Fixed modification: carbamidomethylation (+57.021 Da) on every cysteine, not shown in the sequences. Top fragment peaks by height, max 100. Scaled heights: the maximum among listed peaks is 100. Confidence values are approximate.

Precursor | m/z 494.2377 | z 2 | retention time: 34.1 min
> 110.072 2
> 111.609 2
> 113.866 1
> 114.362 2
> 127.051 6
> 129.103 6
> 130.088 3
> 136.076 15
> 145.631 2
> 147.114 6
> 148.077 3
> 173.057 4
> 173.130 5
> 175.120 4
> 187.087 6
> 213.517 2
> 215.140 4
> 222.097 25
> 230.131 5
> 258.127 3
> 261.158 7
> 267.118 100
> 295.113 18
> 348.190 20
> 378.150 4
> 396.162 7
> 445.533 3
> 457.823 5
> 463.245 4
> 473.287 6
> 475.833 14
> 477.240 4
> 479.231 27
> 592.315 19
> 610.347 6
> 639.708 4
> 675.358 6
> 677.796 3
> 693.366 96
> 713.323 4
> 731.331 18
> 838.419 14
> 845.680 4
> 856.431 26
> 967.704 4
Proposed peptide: MYTLMSNK
P(correct): 0.99
Molecular formula: C42H70N10O13S2
Calculated mass: 986.4565 Da
Error: +4.4 ppm
Bond coverage: 7 of 7
Protein: Tropomodulin-4 (TMOD4, Q9NZQ9)
Protein's organism: Homo sapiens
Precursor neutral mass: 986.461 Da
Annotated peaks: y1 (147.114) | y2 (261.158) | y3 (348.190) | y4 (479.231) | y5 (592.315) | y6 (693.366) | y7 (856.431) | b2 (295.113) | b3 (396.162) | y1-18 (129.103) | y1-17 (130.088) | y6-18 (675.358) | y7-18 (838.419) | b3-18 (378.150) | a2 (267.118) | internal-TL (215.140) | Imm-Y (136.076)

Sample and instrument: In terms of species, the sample is from Homo sapiens. Fragmentation | HCD.